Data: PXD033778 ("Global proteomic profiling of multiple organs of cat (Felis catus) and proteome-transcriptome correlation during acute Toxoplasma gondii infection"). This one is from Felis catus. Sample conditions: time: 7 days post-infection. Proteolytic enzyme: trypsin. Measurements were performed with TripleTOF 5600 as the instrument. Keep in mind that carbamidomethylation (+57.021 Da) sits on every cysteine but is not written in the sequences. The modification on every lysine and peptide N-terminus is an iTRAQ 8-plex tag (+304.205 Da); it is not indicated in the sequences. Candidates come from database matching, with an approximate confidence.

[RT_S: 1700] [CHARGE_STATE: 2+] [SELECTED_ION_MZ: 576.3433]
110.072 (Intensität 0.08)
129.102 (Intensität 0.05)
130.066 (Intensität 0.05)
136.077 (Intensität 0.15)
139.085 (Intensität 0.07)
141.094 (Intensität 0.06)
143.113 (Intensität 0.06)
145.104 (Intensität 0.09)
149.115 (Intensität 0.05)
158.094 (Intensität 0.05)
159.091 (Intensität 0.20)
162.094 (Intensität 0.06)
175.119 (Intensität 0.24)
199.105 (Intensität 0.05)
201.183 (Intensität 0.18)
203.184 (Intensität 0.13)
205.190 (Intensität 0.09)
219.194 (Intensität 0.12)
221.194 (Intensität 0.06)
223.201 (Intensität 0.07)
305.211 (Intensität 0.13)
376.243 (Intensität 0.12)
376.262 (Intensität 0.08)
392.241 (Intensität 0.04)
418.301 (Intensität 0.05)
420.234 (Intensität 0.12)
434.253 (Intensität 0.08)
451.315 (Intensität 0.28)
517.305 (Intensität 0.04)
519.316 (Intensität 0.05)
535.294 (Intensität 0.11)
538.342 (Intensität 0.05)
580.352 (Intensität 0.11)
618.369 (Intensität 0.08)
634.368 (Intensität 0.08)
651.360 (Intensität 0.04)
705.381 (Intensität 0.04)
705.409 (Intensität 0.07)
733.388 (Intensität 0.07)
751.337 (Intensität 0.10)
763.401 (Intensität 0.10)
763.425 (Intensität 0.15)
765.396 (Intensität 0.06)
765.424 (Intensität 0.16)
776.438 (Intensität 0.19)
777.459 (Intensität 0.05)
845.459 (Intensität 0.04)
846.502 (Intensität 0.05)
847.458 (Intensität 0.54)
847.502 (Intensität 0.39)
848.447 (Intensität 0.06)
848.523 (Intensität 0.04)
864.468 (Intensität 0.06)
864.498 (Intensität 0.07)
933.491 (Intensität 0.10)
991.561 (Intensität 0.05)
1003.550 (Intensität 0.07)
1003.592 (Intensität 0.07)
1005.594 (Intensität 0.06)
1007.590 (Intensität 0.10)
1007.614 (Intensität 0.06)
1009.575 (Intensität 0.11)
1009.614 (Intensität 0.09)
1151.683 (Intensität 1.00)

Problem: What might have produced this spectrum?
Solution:
  AAGFNVLR	0.99

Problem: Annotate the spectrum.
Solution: 158.094 [y1-NH3]; 175.119 [y1]; 305.211 [whole tag]; 376.243 [b1]; 705.409 [y6]; 765.424 [b5]; 776.438 [y7]; 847.458 [b6-NH3]; 864.498 [b6]; 1151.683 [precursor]

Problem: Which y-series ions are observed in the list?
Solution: y1, y6 and y7.

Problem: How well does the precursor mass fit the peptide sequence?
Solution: Theoretical m/z = 576.3455, thus error = -3.9 ppm.

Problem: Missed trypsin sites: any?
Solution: No missed cleavages.

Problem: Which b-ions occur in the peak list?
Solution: b1, b5 and b6.